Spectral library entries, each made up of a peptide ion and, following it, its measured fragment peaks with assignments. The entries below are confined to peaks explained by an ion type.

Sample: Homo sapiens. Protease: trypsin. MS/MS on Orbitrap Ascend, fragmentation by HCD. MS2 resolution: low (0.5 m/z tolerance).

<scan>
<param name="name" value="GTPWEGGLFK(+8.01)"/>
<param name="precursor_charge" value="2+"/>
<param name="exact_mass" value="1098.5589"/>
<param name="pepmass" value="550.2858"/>
<mz>120.10 131.13 137.07 155.15 256.15 284.14 302.14 397.19 462.22 471.24 472.31 512.30 529.33 541.28 640.40 658.41 659.42 844.49 845.42 941.53</mz>
<i>7 6 10 7 15 17 10 3 3 100 5 3 19 7 13 44 1 55 2 33</i>
<label>"immonium F" "a2" "y1-H2O" "y1" "b3" "y2-H2O" "y2" "y3-H2O" "y8-H2O 2+" "y8 2+" "y4" "y5-NH3" "y5" "precursor-H2O 2+" "y6-H2O" "y6" "y6 isotope" "y7" "y7 isotope" "y8"</label>
</scan>
Conf.: 99%

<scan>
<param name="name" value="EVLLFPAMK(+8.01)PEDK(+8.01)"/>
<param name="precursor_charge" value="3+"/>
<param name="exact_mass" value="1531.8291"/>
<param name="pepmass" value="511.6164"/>
<mz>155.11 201.11 211.08 270.08 324.19 466.26 478.29 496.33 497.23 539.72 596.44 614.35 632.36 763.45 834.53 931.53</mz>
<i>9 32 7 11 11 100 9 36 8 53 10 8 10 17 26 46</i>
<label>"y1" "a2" "b2-H2O" "y2" "b3-H2O" "y8 2+" "y4-H2O" "y4" "y4 isotope" "y9 2+" "y10 2+" "y5-H2O" "y5" "y6" "y7" "y8"</label>
</scan>
Conf.: 99%

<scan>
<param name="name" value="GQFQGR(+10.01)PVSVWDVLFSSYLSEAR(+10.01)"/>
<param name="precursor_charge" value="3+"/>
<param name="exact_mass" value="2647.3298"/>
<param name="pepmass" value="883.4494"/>
<mz>159.03 185.20 256.13 385.14 472.22 585.34 684.44 698.92 734.23 748.48 790.43 835.47 907.60 922.53 923.47 967.63 1066.53 1069.53 1070.52 1182.60 1183.67 1367.67 1396.62</mz>
<i>18 18 15 13 18 18 31 66 15 20 15 44 17 69 16 19 22 100 25 67 14 24 73</i>
<label>"immonium W" "y1" "y2" "y3" "y4" "y5" "b6 or b12 2+" "y12 2+" "b13 2+" "y6" "b14 2+" "y7" "b16 2+" "y8" "y8 isotope" "b9" "b10" "y9" "y9 isotope" "y10" "y10 isotope" "b12" "y12"</label>
</scan>
Conf.: 99%